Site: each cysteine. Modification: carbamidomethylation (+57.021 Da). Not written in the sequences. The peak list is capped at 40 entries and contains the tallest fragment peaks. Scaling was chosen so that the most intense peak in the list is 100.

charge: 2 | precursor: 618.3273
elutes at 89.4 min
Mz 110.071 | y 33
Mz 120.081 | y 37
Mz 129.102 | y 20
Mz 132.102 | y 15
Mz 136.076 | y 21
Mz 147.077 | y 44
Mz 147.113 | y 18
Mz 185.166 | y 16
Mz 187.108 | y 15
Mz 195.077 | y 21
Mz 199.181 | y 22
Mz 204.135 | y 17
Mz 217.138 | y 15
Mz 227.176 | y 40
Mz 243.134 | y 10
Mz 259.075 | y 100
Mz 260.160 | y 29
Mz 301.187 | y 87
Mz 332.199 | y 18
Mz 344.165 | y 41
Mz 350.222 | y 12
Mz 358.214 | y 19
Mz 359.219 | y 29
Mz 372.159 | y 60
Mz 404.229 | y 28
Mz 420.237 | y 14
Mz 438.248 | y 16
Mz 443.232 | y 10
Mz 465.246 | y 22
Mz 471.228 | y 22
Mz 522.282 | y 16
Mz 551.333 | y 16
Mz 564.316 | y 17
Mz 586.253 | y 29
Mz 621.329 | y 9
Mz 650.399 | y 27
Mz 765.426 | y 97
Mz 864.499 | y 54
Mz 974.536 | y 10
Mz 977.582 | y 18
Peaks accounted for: 147.113 [y1 +K], 204.135 [y2 +G], 301.187 [y3 +P], 438.248 [y4 +H], 551.333 [y5 +L], 650.399 [y6 +V], 765.426 [y7 +D], 864.499 [y8 +V], 977.582 [y9 +I], 259.075 [b2 +[-17.0265]-QM[+15.9949]], 372.159 [b3 +I], 471.228 [b4 +V], 586.253 [b5 +D], 129.102 [y1-H2O], 187.108 [y2-NH3], 420.237 [y4-H2O], 195.077 [b2-CH4SO], 621.329 [b6-CH4SO], 344.165 [a3], 443.232 [a4], 350.222 [int. VLH], 465.246 [int. DVLH], 110.071 [H immonium]
Likeliest peptide: [-17.0265]-QM[+15.9949]IVDVLHPGK (0.99)
Mods: cyclisation to pyroglutamate on the N-terminus and oxidation on M2
Elemental formula: C55H90N14O16S
Precursor mass error: +1.7 ppm
Explained intensity: 66%
Backbone bonds with an ion: 9 of 10
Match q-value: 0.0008
Source protein: 40S ribosomal protein S24 (rps24, B7ZD34)
Residues: 22-32
Species: Danio rerio
Stretches of unproven order: Q1-M2

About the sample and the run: The analysed material came from Danio rerio. The sample: material: gut; genotype: wild type. Digestion was done with trypsin. The spectra come from Orbitrap Exploris 480, and fragmentation was by HCD.